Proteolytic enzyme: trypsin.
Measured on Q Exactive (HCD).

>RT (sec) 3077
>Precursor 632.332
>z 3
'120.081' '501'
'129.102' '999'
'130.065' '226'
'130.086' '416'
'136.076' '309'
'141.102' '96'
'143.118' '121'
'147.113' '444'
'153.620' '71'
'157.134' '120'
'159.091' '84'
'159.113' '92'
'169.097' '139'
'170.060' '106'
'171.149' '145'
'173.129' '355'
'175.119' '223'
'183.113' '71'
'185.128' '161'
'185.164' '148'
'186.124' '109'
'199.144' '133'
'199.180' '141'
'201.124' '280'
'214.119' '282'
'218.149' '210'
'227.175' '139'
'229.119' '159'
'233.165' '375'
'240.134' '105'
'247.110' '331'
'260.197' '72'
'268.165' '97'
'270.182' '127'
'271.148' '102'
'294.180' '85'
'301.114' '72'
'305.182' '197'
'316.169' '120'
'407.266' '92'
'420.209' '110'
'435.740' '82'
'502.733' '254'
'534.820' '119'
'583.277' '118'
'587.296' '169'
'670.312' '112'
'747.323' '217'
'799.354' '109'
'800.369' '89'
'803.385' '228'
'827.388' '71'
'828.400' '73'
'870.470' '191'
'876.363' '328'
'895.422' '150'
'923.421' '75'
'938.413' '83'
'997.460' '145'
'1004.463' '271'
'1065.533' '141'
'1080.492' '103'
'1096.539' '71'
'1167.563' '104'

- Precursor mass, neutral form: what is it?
  It is 1893.974 Da, since (m/z − 1.00728) × 3 gives that value.

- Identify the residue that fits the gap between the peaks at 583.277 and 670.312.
  The distance between the peaks is 87.035, which fits the residue mass of serine (S), 87.032.

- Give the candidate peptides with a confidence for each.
  1. IVREEKDLLESYN[Deamidated]SAK 99%

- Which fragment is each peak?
    129.10 y1-18
  130.09 y1-17
  136.08 imm Y
  147.11 y1
  185.16 a2
  201.12 y2-17
  218.15 y2
  305.18 y3
  420.21 y4
  435.74 b7^2
  583.28 y5
  670.31 y6
  799.35 y7
  870.47 b7

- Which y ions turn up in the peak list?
  y1, y2, y3, y4, y5, y6 and y7.

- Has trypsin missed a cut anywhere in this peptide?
  n = 2; after R3 and K6.